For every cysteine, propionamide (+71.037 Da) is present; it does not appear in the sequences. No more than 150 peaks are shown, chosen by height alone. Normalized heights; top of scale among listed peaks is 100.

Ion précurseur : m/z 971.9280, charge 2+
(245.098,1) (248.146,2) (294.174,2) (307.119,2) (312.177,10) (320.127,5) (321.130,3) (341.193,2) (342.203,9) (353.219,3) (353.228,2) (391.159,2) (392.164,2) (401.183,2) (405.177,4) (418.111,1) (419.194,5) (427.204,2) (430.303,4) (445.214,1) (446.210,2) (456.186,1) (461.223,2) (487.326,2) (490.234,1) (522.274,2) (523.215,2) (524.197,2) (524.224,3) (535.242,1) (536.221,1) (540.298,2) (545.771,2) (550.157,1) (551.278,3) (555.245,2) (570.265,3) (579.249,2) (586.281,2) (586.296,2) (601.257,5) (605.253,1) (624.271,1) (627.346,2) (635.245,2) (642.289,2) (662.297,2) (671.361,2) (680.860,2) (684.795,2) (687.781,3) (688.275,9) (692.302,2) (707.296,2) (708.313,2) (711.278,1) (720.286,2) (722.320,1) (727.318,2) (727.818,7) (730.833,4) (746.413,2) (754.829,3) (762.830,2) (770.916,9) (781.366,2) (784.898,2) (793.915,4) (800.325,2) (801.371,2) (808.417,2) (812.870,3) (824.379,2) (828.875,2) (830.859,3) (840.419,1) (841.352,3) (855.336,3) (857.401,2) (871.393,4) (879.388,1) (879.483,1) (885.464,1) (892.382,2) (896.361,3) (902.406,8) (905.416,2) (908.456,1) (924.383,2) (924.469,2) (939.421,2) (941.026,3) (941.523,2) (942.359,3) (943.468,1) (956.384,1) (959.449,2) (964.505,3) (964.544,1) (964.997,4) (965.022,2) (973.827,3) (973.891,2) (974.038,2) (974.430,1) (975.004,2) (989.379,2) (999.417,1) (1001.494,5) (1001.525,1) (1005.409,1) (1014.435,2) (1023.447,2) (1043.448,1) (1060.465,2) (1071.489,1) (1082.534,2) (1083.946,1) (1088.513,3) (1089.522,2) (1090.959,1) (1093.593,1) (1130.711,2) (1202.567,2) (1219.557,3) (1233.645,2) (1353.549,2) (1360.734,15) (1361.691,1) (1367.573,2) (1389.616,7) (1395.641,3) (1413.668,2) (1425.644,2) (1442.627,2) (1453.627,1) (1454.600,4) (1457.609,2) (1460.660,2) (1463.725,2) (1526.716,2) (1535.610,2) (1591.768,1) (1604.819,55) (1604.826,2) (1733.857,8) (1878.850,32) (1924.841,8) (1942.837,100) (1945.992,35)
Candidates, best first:
- GFDVASM(+15.99)MSVTLSCDHR - 0.85
Modified residues: oxidation on M7
Molecular formula: C79H127N23O28S3
Monoisotopic mass: 1941.8383 Da
Explained intensity: 32%
Bonds covered: 12 of 16
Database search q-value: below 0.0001
Taxon: Homo sapiens
Observed mass: 1941.841 Da
Labelled peaks: 312.177: y2+, 320.127: b3+, 401.183: b4-H2O+, 419.194: b4+, 427.204: y3+, 490.234: b5+, 601.257: y4+, 688.275: y5+, 727.318: y12++, 730.833: y13-CH4SO++, 762.830: y13++, 801.371: y6+, 855.336: b8+, 902.406: y7+, 942.359: b9+, 1001.494: y8+, 1023.447: b10-H2O+, 1071.489: y9-NH3+, 1088.513: y9+, 1089.522: y9+ 13C, 1219.557: y10+, 1389.616: y12-CH4SO+, 1453.627: y12+, 1460.660: y13-CH4SO+, 1942.837: prec+

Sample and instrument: The sample was obtained from Homo sapiens. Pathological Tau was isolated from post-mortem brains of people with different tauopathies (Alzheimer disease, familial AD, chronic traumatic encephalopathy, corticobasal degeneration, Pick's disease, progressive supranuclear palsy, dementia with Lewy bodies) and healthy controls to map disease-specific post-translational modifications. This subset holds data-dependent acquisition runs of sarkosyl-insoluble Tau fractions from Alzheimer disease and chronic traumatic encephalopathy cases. Conditions of this sample: material: cerebral cortex; clinical group: chronic traumatic encephalopathy; extract: sarkosyl-insoluble fraction. Digestion protease: trypsin. Source instrument: timsTOF Pro.